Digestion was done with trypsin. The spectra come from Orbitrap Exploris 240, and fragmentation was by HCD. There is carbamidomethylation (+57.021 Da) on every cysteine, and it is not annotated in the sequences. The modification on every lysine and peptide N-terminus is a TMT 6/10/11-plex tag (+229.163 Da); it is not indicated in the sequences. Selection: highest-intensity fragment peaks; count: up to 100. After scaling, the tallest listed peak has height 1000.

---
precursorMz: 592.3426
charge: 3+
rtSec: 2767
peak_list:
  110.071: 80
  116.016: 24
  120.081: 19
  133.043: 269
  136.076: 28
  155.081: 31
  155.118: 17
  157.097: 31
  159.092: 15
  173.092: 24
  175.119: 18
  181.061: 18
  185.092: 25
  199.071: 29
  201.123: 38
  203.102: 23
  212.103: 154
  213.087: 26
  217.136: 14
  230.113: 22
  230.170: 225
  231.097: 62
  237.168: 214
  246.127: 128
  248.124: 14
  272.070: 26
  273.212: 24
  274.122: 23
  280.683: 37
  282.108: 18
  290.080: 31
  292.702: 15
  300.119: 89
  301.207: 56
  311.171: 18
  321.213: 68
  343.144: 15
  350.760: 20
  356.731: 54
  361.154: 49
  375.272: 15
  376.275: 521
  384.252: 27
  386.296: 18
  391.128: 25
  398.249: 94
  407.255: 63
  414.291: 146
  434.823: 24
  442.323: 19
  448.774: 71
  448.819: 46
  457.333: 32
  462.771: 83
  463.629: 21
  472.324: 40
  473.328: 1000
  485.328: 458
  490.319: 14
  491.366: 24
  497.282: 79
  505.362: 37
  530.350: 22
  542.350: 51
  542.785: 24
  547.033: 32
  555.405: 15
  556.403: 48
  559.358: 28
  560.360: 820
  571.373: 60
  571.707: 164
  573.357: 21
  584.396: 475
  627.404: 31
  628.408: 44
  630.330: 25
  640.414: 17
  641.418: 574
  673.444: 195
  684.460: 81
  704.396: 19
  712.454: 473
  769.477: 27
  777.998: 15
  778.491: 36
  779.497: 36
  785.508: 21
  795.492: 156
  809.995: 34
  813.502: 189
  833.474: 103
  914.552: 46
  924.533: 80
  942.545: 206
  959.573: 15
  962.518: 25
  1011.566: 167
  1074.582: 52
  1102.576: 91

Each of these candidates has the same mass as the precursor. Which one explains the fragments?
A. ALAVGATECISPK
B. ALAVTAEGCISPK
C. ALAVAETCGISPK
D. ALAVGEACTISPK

A, ALAVGATECISPK. Matches among the b and y ions: 17 for A, 13 for B, 11 for C and 12 for D.

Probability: 99%
Fragment annotation: 473.328: y2 | 560.360: y3 | 641.418: b5 | 376.275: y1 | 584.396: b4 | 712.454: b6 | 485.328: b3 | 133.043: immonium C(cam) | 230.170: intact tag | 237.168: y2(2+) | 942.545: b8 | 673.444: y4 | 813.502: b7 | 795.492: b7-18 | 212.103: GAT-18 internal | 414.291: b2 | 246.127: CI-28 internal | 833.474: y5 | 1102.576: b9 | 684.460: a6 | 924.533: b8-18 | 231.097: TE internal | 301.207: b1 | 1074.582: a9 | 542.350: y3-18 | 361.154: CIS internal | 556.403: a4 | 914.552: a8 | 201.123: IS internal | 280.683: y3(2+) | 457.333: a3 | 290.080: EC internal | 155.081: AT-18 internal | 157.097: VG internal | 272.070: EC-18 internal | 213.087: TE-18 internal | 185.092: SP internal | 962.518: y6 | 391.128: TEC internal | 173.092: AT internal | 273.212: a1 | 203.102: TE-28 internal | 274.122: CI internal | 230.113: GAT internal | 785.508: a7 | 386.296: a2 | 343.144: CIS-18 internal